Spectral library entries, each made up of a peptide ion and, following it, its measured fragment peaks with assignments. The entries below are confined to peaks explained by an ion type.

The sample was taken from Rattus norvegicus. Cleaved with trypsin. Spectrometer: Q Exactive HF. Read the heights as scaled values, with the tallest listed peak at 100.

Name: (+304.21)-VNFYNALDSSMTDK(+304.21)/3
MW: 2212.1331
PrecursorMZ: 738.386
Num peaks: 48
120.081 26 imm F
136.076 60 imm Y
157.133 3 internal AL-28
158.092 5 internal NA-28
185.128 3 internal AL
186.087 5 internal NA
201.123 2 internal LD-28
203.066 2 internal DS
229.118 4 internal LD
278.114 14 internal YN
299.171 2 internal NAL
300.156 3 internal ALD
305.214 12 tag ion
349.151 2 internal YNA
376.289 2 a1
404.283 11 b1
414.198 2 internal NALD
425.182 3 internal NFY
434.232 2 y5-18(2+)
451.320 43 y1
518.326 32 b2
566.347 30 y2
637.400 8 a3
649.384 3 y3-18
665.394 100 b3
667.395 54 y3
780.424 6 y4-18
798.435 19 y4
800.463 6 a4
811.429 2 b4-17
828.458 58 b4
867.456 3 y5-18
914.506 3 a5
925.477 3 b5-17
942.500 45 b5
954.486 3 y6-18
972.502 13 y6
985.545 4 a6
996.511 4 b6-17
1013.536 92 b6
1069.514 5 y7-18
1087.526 13 y7
1126.622 6 b7
1200.610 2 y8
1224.625 3 b8-17
1241.648 8 b8
1328.673 2 b9
1397.699 3 b10-18
Confidence in the match: firm, 99%

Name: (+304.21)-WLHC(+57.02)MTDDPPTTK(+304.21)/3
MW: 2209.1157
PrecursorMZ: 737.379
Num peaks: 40
110.071 26 imm H
171.113 2 internal PT-28
199.108 2 internal PT
264.083 3 internal C(+57.02)M-28
292.078 4 internal C(+57.02)M
296.161 2 internal PPT
298.096 4 internal HC(+57.02)
305.214 8 tag ion
375.116 2 internal C(+57.02)MT-18
393.126 2 internal C(+57.02)MT
451.320 19 y1
463.299 6 a1
491.294 23 b1
508.153 2 internal C(+57.02)MTD
534.357 1 y2-18
552.368 21 y2
576.383 4 a2
604.378 45 b2
635.405 2 y3-18
653.416 21 y3
713.442 21 a3
732.457 4 y4-18
741.437 49 b3
750.468 64 y4
829.510 6 y5-18
847.521 100 y5
873.472 23 a4
901.467 38 b4
962.550 3 y6
1004.512 3 a5
1032.506 8 b5
1077.577 2 y7
1115.544 8 b6-18
1133.555 5 b6
1178.620 2 y8
1230.572 3 b7-18
1248.583 17 b7
1345.598 12 b8-18
1363.609 56 b8
1460.662 4 b9
Confidence in the match: firm, 99%

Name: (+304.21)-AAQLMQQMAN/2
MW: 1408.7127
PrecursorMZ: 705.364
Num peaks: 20
187.071 4 y2-17
204.098 6 y2
305.214 4 tag ion
331.144 2 internal QMA
335.139 2 y3
348.257 2 a1
373.190 1 internal QLM
376.252 10 b1
388.165 5 internal MQQ
447.289 12 b2
547.353 4 a3
575.347 61 b3
660.437 7 a4
671.405 3 b4-17
688.432 100 b4
791.477 5 a5
819.472 46 b5
919.535 3 a6
947.530 16 b6
1075.589 13 b7
Confidence in the match: firm, 99%